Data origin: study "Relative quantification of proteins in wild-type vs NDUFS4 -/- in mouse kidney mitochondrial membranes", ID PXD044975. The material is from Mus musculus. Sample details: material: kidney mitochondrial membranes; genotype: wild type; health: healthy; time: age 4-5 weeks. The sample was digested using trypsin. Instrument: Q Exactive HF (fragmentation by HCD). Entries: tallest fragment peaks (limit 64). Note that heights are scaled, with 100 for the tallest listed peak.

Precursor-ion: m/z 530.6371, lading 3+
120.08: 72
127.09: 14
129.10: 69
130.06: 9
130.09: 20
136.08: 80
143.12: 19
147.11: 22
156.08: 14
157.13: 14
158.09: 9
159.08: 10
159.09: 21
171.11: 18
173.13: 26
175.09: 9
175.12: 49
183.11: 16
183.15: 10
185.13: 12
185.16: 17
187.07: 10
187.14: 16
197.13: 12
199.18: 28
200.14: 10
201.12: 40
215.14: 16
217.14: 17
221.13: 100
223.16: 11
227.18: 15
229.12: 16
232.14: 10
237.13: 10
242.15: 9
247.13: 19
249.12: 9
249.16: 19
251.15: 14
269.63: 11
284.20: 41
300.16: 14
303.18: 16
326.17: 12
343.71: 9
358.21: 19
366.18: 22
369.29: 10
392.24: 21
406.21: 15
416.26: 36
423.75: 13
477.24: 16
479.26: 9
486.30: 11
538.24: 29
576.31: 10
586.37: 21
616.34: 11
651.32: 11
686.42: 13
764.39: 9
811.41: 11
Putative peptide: DIHIIGDINIKPNK
Probability: 85%
Competing matches: none found
PTMs: none
Elemental formula: C71H120N20O21
Precursor mass error: -2.7 ppm
Cleavages seen: 7 of 13
Protein: Solute carrier family 12 member 1 (Slc12a1, P55014)
Position in protein: 968-981
Termini: one end was not made by the enzyme
Order not shown by the fragments: D1-I2, I5-D7, I8-I10, P12-N13
Peak labels: 129.10 [y1-H2O]; 130.09 [y1-NH3]; 147.11 [y1]; 201.12 [a2]; 229.12 [b2]; 358.21 [y3]; 366.18 [b3]; 479.26 [b4]; 486.30 [y4]; 764.39 [b7]